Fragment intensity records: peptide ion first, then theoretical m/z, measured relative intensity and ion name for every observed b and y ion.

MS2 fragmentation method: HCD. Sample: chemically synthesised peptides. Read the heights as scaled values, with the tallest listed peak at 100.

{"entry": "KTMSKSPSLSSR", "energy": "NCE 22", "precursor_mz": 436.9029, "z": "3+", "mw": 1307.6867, "mz_array": [323.680, 349.183, 367.196, 462.267, 474.759, 540.279, 549.299, 576.317, 590.803, 646.352, 663.349, 733.384], "intensity_array": [57, 14, 14, 10, 10, 38, 14, 19, 100, 29, 10, 10], "ion": ["y6^2+", "y3", "y7^2+", "y4", "y9^2+", "y10^2+", "y5", "b5", "y11^2+", "y6", "b6", "y7"]}

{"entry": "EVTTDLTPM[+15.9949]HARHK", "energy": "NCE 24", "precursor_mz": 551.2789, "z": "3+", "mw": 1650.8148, "mz_array": [229.118, 330.166, 446.732, 497.256, 553.798, 611.311, 661.835, 712.359, 761.893, 892.457], "intensity_array": [13, 1, 17, 22, 34, 66, 58, 100, 3, 1], "ion": ["b2", "b3", "y7^2+", "y8^2+", "y9^2+", "y10^2+", "y11^2+", "y12^2+", "y13^2+", "y7"]}

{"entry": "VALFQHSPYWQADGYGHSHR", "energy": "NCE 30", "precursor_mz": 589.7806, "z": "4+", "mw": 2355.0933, "mz_array": [171.113, 175.119, 268.638, 284.197, 297.149, 312.178, 378.680, 399.210, 407.191, 464.705, 500.223, 525.236, 536.269, 564.253, 593.290, 599.933, 615.309, 642.619, 657.292, 691.642, 696.383, 729.337, 738.824, 753.016, 756.354, 783.415, 787.350, 813.375, 830.866, 899.396, 928.402, 963.425, 999.439, 1036.959, 1043.531, 1127.498, 1313.577], "intensity_array": [100, 36, 16, 17, 19, 17, 13, 36, 90, 35, 85, 10, 22, 31, 65, 19, 9, 3, 49, 37, 6, 66, 15, 47, 16, 16, 67, 71, 57, 43, 60, 7, 71, 4, 24, 24, 7], "ion": ["b2", "y1", "y4^2+", "b3", "y5^2+", "y2", "y6^2+", "y3", "y7^2+", "y8^2+", "y9^2+", "y13^3+", "y4", "y10^2+", "y5", "y15^3+", "b10^2+", "y16^3+", "y11^2+", "y17^3+", "b6", "y18^3+", "y12^2+", "y19^3+", "y6", "b7", "y13^2+", "y7", "y14^2+", "y15^2+", "y8", "y16^2+", "y9", "y17^2+", "b9", "y10", "y11"]}

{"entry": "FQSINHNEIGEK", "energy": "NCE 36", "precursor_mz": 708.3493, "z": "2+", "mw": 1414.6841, "mz_array": [147.113, 276.134, 333.177, 363.166, 413.706, 446.261, 470.728, 485.723, 527.270, 570.786, 575.304, 634.815, 689.346, 727.352, 826.405, 841.395, 940.448, 970.438, 1053.532, 1083.522, 1140.564, 1269.586], "intensity_array": [60, 100, 82, 40, 8, 40, 12, 2, 5, 12, 23, 2, 51, 11, 47, 10, 54, 25, 14, 5, 63, 2], "ion": ["y1", "b2", "y3", "b3", "y7^2+", "y4", "y8^2+", "b8^2+", "y9^2+", "y10^2+", "y5", "y11^2+", "y6", "b6", "y7", "b7", "y8", "b8", "y9", "b9", "y10", "b11"]}

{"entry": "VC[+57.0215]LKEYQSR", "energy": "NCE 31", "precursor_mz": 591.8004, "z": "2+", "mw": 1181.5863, "mz_array": [175.119, 260.106, 262.151, 373.190, 390.210, 397.199, 405.709, 462.251, 501.285, 542.266, 553.273, 630.328, 682.315, 793.391, 810.410, 923.495, 1083.525], "intensity_array": [6, 64, 5, 11, 8, 2, 13, 16, 2, 100, 35, 7, 79, 5, 81, 84, 8], "ion": ["y1", "b2", "y2", "b3", "y3", "b6^2+", "y6^2+", "y7^2+", "b4", "y8^2+", "y4", "b5", "y5", "b6", "y6", "y7", "y8"]}